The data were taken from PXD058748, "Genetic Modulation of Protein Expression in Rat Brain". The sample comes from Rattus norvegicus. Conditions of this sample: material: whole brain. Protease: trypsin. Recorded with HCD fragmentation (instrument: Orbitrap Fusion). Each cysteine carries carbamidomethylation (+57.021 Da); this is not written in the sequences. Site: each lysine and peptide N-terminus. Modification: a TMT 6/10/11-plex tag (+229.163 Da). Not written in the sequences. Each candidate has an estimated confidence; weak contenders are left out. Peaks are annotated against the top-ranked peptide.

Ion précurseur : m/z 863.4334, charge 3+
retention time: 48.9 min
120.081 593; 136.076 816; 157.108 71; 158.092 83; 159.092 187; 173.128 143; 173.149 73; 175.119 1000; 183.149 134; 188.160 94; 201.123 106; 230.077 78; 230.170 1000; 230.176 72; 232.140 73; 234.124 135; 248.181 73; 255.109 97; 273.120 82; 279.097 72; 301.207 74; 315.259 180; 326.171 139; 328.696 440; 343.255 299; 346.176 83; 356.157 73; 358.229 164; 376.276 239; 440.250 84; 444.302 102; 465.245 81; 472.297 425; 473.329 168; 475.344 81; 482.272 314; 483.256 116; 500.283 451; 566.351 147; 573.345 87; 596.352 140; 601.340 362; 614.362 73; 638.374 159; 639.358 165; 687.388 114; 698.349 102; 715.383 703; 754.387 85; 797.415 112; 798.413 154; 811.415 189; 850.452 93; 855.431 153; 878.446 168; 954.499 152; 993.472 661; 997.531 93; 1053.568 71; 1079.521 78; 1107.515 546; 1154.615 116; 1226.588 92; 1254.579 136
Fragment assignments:
230.170  cleaved tag
175.119  y1
136.076  imm(Y)
715.383  b4
993.472  b6
120.081  imm(F)
1107.515  b7
500.283  y4
328.696  y5²⁺
472.297  b2
601.340  b3
482.272  y4-H2O
343.255  b1
315.259  a1
878.446  b5
639.358  y5-NH3
638.374  y5-H2O
798.413  y13²⁺
855.431  y7-NH3
954.499  y8-NH3
173.128  int. TV-CO
326.171  int. PLD
1254.579  b8
1154.615  y10-NH3
483.256  y4-NH3
687.388  a4
201.123  int. TV
444.302  a2
850.452  a5
1226.588  a8
573.345  a3
754.387  y6-NH3
158.092  y1-NH3
273.120  y2-NH3
1079.521  a7
230.077  int. DN
279.097  int. YD
1053.568  y9-NH3
157.108  y1-H2O
Possible identities:
1. LEENYDNFYTVVTDRPLDR, 99%
Modified residues: only the fixed ones | Calculated mass: 2587.2757 Da | Precursor mass error: +1.0 ppm | Bonds covered: 11 of 18 | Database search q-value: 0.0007 | Taxon: Rattus norvegicus | Measured neutral mass: 2587.278 Da